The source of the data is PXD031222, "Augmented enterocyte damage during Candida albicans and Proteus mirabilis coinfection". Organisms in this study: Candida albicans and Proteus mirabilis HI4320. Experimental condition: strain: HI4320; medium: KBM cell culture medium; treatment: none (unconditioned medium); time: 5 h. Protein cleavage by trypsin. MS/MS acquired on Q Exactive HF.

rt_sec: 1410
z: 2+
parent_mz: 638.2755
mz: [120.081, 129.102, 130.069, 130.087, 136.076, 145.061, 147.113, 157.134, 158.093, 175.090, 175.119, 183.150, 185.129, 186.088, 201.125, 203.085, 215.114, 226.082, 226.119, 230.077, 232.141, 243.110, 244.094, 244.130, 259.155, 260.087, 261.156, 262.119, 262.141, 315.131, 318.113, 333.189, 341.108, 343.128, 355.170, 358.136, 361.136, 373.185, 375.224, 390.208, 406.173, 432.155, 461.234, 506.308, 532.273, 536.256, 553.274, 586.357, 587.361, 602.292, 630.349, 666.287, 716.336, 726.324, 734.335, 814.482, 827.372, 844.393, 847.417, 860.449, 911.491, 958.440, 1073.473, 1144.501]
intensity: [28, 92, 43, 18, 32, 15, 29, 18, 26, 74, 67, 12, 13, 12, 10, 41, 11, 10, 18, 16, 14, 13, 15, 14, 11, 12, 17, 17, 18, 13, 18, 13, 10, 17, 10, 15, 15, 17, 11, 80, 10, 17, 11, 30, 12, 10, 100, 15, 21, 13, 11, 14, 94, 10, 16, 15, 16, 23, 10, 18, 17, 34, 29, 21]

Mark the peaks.
- 175.119: y1+
- 232.141: y2+
- 333.189: y3+
- 390.208: y4+
- 553.274: y5+
- 716.336: y6+
- 844.393: y7+
- 958.440: y8+
- 1073.473: y9+
- 1144.501: y10+
- 203.085: b2+
- 318.113: b3+
- 432.155: b4+
- 158.093: y1-NH3+
- 215.114: y2-NH3+
- 373.185: y4-NH3+
- 827.372: y7-NH3+
- 175.090: a2+
- 230.077: int DN
- 243.110: int NQ
- 358.136: int DNQ
- 406.173: int NQY
- 136.076: Y immonium

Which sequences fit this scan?
MADNQYYGTGR
Estimated confidence: 99%

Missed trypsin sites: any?
No, none.

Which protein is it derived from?
Small ribosomal subunit protein uS9 (rpsI, B4EXM0, Proteus mirabilis), residues 1 to 11.

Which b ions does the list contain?
b2, b3 and b4.

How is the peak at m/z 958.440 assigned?
m/z 958.440 is y8+: the last 8 residues (NQYYGTGR), charge 1+.